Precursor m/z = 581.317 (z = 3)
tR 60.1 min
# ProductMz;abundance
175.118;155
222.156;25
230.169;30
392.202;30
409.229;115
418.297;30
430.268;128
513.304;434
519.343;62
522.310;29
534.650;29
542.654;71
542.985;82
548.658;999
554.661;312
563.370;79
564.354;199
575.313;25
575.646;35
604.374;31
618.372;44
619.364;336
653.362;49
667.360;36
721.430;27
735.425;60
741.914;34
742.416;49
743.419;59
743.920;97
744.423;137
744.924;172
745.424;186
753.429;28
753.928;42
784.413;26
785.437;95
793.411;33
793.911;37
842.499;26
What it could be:
1) [+304.2071]-LTPSRPS[+79.9663]PLPHR: high, 99%
Formula: C68[13C]7H126N21[15N]2O22P | Calculated mass: 1740.9361 Da | Intensity explained: 60% | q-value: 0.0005 | Measured neutral mass: 1740.929 Da | Residues whose order the peaks leave open: P3-R5, P6-S7, P10-H11
Annotated peaks: 175.118: y1; 392.202: y3-NH3; 409.229: y3; 418.297: b1; 430.268: b5^2+; 513.304: b7-H3PO4^2+; 519.343: b2; 522.310: y4; 548.658: prec-H3PO4^3+; 575.313: prec-H2O^3+; 575.646: prec-NH3^3+; 618.372: b9-H3PO4^2+; 619.364: y5; 667.360: b9^2+; 735.425: b11-H3PO4^2+; 784.413: b11^2+; 785.437: y7-H3PO4; 842.499: b5-NH3

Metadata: TMT-labelled peptides enriched for phosphopeptides (pS/pT/pY), fractionated, analysed by LC-MS with a 180 min gradient. The sample: fraction: 6. Peptides were produced with trypsin as the protease. Fragmented using HCD.